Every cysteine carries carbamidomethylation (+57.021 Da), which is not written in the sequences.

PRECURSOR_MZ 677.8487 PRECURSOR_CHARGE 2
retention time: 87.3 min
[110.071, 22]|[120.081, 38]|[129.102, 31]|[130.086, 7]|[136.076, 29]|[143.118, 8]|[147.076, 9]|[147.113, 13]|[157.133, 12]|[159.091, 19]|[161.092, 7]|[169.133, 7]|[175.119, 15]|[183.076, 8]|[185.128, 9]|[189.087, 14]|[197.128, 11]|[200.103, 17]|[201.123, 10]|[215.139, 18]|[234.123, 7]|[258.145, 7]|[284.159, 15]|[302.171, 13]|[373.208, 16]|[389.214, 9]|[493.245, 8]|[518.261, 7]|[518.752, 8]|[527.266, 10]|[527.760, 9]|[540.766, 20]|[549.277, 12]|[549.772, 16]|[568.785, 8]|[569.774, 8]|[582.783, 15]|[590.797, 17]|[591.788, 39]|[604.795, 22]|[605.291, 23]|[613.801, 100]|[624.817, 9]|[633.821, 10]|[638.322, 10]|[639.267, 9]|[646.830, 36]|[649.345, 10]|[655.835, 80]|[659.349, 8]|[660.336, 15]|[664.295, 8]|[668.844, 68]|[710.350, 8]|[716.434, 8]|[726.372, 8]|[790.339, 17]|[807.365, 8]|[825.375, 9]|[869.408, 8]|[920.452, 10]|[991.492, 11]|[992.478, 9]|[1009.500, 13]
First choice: TSIAIDTIINQK with a calcium ion in place of two protons (+37.947 Da) (unlocalised)
Chance of being right: 90%
Protein: ATP synthase F(1) complex subunit alpha, mitochondrial (ATP5F1A, P19483)
Location: 219-230
Protein's organism: Bos taurus
Peaks accounted for:
[110.071, 22] [?]|[120.081, 38] [?]|[129.102, 31] [y1-H2O]|[130.086, 7] [y1-NH3]|[136.076, 29] [?]|[143.118, 8] [?]|[147.076, 9] [?]|[147.113, 13] [y1]|[157.133, 12] [?]|[159.091, 19] [?]|[161.092, 7] [a2]|[169.133, 7] [?]|[175.119, 15] [?]|[183.076, 8] [?]|[185.128, 9] [?]|[189.087, 14] [b2]|[197.128, 11] [?]|[200.103, 17] [?]|[201.123, 10] [?]|[215.139, 18] [?]|[234.123, 7] [?]|[258.145, 7] [y2-NH3]|[284.159, 15] [b3-H2O]|[302.171, 13] [b3]|[373.208, 16] [b4]|[389.214, 9] [y3]|[493.245, 8] [?]|[518.261, 7] [y9-H2O^2+]|[518.752, 8] [y9-NH3^2+]|[527.266, 10] [y9^2+]|[527.760, 9] [?]|[540.766, 20] [?]|[549.277, 12] [?]|[549.772, 16] [?]|[568.785, 8] [?]|[569.774, 8] [?]|[582.783, 15] [?]|[590.797, 17] [?]|[591.788, 39] [?]|[604.795, 22] [?]|[605.291, 23] [?]|[613.801, 100] [?]|[624.817, 9] [?]|[633.821, 10] [?]|[638.322, 10] [?]|[639.267, 9] [b6]|[646.830, 36] [?]|[649.345, 10] [?]|[655.835, 80] [?]|[659.349, 8] [?]|[660.336, 15] [?]|[664.295, 8] [?]|[668.844, 68] [prec-H2O^2+]|[710.350, 8] [?]|[716.434, 8] [y6]|[726.372, 8] [?]|[790.339, 17] [?]|[807.365, 8] [?]|[825.375, 9] [?]|[869.408, 8] [y7]|[920.452, 10] [?]|[991.492, 11] [?]|[992.478, 9] [?]|[1009.500, 13] [?]

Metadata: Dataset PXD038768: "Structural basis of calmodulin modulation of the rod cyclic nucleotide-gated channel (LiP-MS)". The material is from Bos taurus. Protease: trypsin. MS/MS on Orbitrap Exploris 480, fragmentation by HCD.